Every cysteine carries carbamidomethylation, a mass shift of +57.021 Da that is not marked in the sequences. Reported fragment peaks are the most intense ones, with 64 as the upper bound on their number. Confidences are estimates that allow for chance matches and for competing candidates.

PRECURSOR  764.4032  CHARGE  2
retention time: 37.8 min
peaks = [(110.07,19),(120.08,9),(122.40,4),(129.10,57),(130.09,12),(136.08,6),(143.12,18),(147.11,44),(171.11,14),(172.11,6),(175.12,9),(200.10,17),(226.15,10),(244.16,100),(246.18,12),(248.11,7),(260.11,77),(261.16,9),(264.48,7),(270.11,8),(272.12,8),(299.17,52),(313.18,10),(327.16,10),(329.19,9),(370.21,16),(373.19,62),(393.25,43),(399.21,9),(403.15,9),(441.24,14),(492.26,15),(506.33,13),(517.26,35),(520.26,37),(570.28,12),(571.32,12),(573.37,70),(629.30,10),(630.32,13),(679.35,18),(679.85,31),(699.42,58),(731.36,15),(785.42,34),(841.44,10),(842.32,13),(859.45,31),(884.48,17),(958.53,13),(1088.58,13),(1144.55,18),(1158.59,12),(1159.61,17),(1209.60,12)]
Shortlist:
- AVQAAEVKVDGSEPK - almost certain
Calculated monoisotopic mass: 1526.7940 Da | Mass error: -1.4 ppm | Matched intensity: 40% | Bonds covered: 10 of 14 | Protein: Lysine--tRNA ligase (KARS1, Q15046) | Position in protein: 3-17 | Protein's organism: Homo sapiens
Fragment assignments: 129.10 = y(1)-H2O, 130.09 = y(1)-NH3, 143.12 = a(2), 147.11 = y(1), 171.11 = b(2), 226.15 = y(2)-H2O, 244.16 = y(2), 272.12 = internal-AAE, 299.17 = b(3), 370.21 = b(4), 441.24 = b(5), 517.26 = y(5), 570.28 = b(6), 679.35 = y(13) 2+, 731.36 = y(7), 841.44 = y(8)-H2O, 859.45 = y(8), 958.53 = y(9), 1158.59 = y(11)

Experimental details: Sample from Homo sapiens. Fragmented by HCD.